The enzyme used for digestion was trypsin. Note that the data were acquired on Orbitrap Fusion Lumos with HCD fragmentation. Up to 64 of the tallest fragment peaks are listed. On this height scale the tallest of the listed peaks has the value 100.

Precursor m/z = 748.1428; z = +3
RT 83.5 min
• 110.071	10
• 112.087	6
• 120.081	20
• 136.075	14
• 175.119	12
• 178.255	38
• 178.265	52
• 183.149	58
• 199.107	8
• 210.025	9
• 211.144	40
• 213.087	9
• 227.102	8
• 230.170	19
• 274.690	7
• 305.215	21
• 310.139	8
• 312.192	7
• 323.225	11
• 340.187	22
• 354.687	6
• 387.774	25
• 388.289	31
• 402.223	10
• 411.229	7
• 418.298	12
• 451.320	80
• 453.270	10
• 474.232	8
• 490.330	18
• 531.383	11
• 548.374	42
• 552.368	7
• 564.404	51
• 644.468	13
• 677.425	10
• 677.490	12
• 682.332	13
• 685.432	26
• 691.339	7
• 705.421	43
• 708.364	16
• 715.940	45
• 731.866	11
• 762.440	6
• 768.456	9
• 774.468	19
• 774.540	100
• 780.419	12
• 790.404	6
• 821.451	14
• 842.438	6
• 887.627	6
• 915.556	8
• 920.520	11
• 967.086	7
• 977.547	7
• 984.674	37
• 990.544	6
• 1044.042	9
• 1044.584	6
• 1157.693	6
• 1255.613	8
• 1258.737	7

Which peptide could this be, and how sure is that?
SQGK(+304.21)PIELTPLPLLK(+304.21)
Posterior probability: 99%
Not ruled out: n/a

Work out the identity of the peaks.
y4 at 774.540; y1 at 451.320; y2 at 564.404; b4 at 705.421; y6 at 984.674; y4²⁺ at 387.774; internal PIE at 340.187; tag ion at 305.215; b12-H2O²⁺ at 774.468; y3 at 677.490; a4 at 677.425; internal PIEL at 453.270; b6 at 915.556; b9 at 1258.737; internal LTP at 312.192; y5 at 887.627; b8 at 1157.693; b7 at 1044.584

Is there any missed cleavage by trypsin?
None present.

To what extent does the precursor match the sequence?
By calculation the m/z is 748.1392, which means an error of +4.8 ppm.